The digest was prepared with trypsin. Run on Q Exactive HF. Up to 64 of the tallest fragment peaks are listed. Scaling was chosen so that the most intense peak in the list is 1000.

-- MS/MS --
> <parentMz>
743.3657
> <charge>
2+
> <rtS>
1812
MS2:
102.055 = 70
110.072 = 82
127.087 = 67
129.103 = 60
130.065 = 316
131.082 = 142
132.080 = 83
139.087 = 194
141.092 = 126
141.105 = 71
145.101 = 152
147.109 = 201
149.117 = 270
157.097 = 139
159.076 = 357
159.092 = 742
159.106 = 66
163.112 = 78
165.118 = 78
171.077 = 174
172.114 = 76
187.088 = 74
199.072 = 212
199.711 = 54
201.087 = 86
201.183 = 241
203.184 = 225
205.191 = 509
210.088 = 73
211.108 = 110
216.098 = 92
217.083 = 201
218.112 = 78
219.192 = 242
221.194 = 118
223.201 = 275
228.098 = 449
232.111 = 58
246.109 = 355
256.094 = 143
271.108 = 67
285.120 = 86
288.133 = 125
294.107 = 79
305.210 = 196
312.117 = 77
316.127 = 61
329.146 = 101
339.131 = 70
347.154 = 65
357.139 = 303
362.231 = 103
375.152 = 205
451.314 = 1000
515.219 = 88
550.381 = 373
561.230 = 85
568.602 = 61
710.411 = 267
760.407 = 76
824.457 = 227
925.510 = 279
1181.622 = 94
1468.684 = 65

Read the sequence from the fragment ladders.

Neutral mass 1484.717 Da (precursor m/z 743.3657, 2+).

y ions read from the C-terminal end; the starting point is water plus a proton (19.018):
y1 451.314: +432.296 = K(+304.21)
y2 550.381: +99.067 = V
y3 710.411: +160.030 = C(+57.02)
y4 824.457: +114.046 = N
y5 925.510: +101.053 = T
Subtracting the last y ion from MH+: 560.21 = an unread stretch

b series, read from the N-terminus, starting from a proton (1.007):
b2 159.076: +158.069 = a gap consistent with A + S, or G + T
b3 246.109: +87.033 = S
b4 375.152: +129.043 = E
b5 561.230: +186.078 = W

These singly charged ions give only part of the sequence: <gap 158.069>SEWTNC(+57.02)VK(+304.21).

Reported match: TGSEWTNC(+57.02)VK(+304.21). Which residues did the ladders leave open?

TG accounts for the 158.069 gap (calc. 158.069).
Its calculated mass is 1484.724 Da, and the precursor gives 1484.717.

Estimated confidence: very strong
Peak labels: 451.314 [y1]; 550.381 [y2]; 710.411 [y3]; 824.457 [y4]; 925.510 [y5]; 159.076 [b2]; 246.109 [b3]; 375.152 [b4]; 561.230 [b5]; 228.098 [b3-H2O]; 357.139 [b4-H2O]; 131.082 [a2]; 218.112 [a3]; 347.154 [a4]; 199.072 [SE-H2O internal]; 216.098 [TN internal]; 217.083 [SE internal]; 288.133 [WT internal]; 316.127 [EW internal]; 102.055 [imm E]; 159.092 [imm W]; 305.210 [cleaved tag]